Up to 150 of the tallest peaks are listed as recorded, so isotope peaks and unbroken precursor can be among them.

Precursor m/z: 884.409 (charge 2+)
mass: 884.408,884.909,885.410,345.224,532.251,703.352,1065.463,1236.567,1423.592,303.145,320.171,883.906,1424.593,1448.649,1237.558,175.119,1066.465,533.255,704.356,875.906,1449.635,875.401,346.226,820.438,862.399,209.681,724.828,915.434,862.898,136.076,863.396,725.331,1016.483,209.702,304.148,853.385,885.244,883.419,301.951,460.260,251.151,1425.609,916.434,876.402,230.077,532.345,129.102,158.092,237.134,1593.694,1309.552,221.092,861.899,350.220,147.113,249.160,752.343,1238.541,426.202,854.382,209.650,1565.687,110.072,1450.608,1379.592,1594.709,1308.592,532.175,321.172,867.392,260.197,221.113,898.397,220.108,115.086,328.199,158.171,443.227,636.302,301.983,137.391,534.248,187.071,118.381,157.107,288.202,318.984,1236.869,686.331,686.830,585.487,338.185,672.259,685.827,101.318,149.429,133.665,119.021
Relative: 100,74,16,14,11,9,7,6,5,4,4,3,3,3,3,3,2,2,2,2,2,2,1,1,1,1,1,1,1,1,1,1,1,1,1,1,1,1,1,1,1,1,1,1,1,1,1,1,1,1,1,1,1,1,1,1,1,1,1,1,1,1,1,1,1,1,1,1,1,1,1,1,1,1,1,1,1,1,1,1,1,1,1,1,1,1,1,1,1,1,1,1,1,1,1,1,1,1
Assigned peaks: {"175.119": "y1 +R", "288.202": "y2 +L", "345.224": "y3 +G", "703.352": "y6 +GWD", "915.434": "y8 +PD", "1016.483": "y9 +T", "1236.567": "y11 +GY", "1448.649": "y13 +PD", "724.828": "y13 2+", "320.171": "b2 +YR", "532.251": "b4 +PD", "752.343": "b6 +GY", "853.385": "b7 +T", "1065.463": "b9 +PD", "1423.592": "b12 +GWD", "1593.694": "b14 +GL", "157.107": "y1-H2O", "158.092": "y1-NH3", "328.199": "y3-NH3", "443.227": "y4-NH3", "686.331": "y6-NH3", "898.397": "y8-NH3", "303.145": "b2-NH3", "875.401": "p-H2O 2+", "884.408": "p 2+", "221.092": "internal GY", "136.076": "imm. Y", "304.148": "b2-NH3 isotope", "321.172": "b2 isotope", "346.226": "y3 isotope", "533.255": "b4 isotope", "704.356": "y6 isotope", "725.331": "y13 2+ isotope", "854.382": "b7 isotope", "875.906": "p-H2O 2+ isotope", "876.402": "p-H2O 2+ 2nd isotope", "884.909": "p 2+ isotope", "885.410": "p 2+ 2nd isotope", "916.434": "y8 isotope", "1066.465": "b9 isotope", "1424.593": "b12 isotope", "1594.709": "b14 isotope"}
Shortlist:
- YRPDGYTPDGWDGLR: 99%
Elemental formula: C79H110N22O25
Matched intensity: 92%
Bond coverage: 8 of 14
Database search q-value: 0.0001

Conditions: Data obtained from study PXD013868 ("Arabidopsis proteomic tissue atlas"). Source species: Arabidopsis thaliana. Conditions of this sample: strain: Columbia-0; genotype: wild type. The peptides result from digestion with trypsin. Instrument: Q Exactive HF, HCD.